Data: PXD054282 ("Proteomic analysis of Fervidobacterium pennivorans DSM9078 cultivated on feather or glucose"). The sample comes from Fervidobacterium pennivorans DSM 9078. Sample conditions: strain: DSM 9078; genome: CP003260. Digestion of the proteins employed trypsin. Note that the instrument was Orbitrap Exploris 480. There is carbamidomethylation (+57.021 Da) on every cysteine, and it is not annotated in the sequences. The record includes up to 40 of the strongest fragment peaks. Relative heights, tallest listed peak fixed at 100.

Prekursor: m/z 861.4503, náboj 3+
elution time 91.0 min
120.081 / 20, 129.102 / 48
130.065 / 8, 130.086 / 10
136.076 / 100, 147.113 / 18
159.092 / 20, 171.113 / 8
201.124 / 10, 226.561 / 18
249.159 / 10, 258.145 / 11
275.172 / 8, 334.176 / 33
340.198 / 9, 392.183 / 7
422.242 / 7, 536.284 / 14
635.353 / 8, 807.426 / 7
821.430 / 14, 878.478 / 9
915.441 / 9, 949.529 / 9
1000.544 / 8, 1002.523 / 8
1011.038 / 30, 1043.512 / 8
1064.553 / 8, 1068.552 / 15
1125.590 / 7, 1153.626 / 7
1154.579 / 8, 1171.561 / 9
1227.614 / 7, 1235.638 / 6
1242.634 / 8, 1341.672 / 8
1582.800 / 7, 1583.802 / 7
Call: LGYIDPNKVLQNYDKWVNFQK
Match confidence: confident
Other candidates: none
Elemental formula: C121H180N30O33
Calculated mass: 2581.3329 Da
Cleavages seen: 15 of 20
Protein: Outer membrane protein (Ferpe_0327, H9UAC5)
Protein's organism: Fervidobacterium pennivorans
Residues the ladder does not order: L1-G2, P6-V9, L10-Q11
Annotated peaks: 147.113 y(1)+ | 275.172 y(2)+ | 422.242 y(3)+ | 536.284 y(4)+ | 635.353 y(5)+ | 821.430 y(6)+ | 949.529 y(7)+ | 1064.553 y(8)+ | 1227.614 y(9)+ | 1341.672 y(10)+ | 1582.800 y(12)+ | 1011.038 y(16)++ | 1068.552 y(17)++ | 171.113 b(2)+ | 334.176 b(3)+ | 1000.544 b(9)+ | 1154.579 b(19)++ | 129.102 y(1)-H2O+ | 130.086 y(1)-NH3+ | 258.145 y(2)-NH3+ | 1002.523 y(16)-NH3++ | 340.198 internal PNK | 392.183 internal YID | 120.081 Imm-F | 136.076 Imm-Y | 159.092 Imm-W | 1583.802 y(12)+ M+1